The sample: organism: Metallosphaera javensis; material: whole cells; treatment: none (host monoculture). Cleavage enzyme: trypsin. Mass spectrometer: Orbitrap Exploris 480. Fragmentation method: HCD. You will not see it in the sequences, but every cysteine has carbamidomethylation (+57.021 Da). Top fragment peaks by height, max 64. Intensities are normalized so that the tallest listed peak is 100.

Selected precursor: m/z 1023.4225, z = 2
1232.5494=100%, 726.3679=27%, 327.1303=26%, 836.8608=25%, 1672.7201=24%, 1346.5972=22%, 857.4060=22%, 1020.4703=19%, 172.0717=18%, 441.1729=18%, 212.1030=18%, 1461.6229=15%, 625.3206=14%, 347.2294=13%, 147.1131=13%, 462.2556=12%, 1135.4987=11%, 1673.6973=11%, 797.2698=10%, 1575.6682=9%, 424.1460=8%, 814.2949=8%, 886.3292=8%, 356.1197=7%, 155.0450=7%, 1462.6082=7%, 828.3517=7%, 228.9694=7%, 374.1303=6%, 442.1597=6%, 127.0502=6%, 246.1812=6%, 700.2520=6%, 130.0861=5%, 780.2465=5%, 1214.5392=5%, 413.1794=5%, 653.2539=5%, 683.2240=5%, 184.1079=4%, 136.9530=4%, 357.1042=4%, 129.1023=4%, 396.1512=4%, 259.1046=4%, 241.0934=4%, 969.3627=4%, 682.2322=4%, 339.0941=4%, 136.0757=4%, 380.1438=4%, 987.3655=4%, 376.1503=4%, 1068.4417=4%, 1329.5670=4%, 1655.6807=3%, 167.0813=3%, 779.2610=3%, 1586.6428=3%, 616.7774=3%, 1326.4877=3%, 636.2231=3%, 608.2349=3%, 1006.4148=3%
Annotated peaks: 1232.55 y10; 726.37 y6; 327.13 int(DPN); 836.86 y14++; 1672.72 y14; 1346.60 y11; 857.41 y7; 1020.47 y8; 172.07 b2; 441.17 int(PNDN); 212.10 int(PN); 1461.62 y12; 625.32 y5; 347.23 y3; 147.11 y1; 462.26 y4; 1135.50 y9; 797.27 b8-NH3; 1575.67 y13; 814.29 b8; 356.12 b4-H2O; 155.05 b2-NH3; 828.35 y14-NH3++; 374.13 b4; 442.16 int(DPND); 246.18 y2; 700.25 b7; 130.09 y1-NH3; 1214.54 y10-H2O; 653.25 int(PNDNPD); 683.22 b7-NH3; 184.11 int(PN-CO); 357.10 b4-NH3; 129.10 y1-H2O; 259.10 b3; 241.09 b3-H2O; 136.08 imm. Y; 380.14 int(TYD); 376.15 int(PDY); 1329.57 y11-NH3; 1655.68 y14-NH3; 616.78 y10++; 608.23 int(PDYMT)
Possible identities:
- GNSDPNDNPDYMTYDTVK (confidence 99%)
Modifications: none; Molecular formula: C85H124N22O35S; Error: -0.8 ppm; Backbone bonds with an ion: 16 of 17; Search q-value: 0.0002; Observed mass: 2044.830 Da; Residues whose order the peaks leave open: G1-N2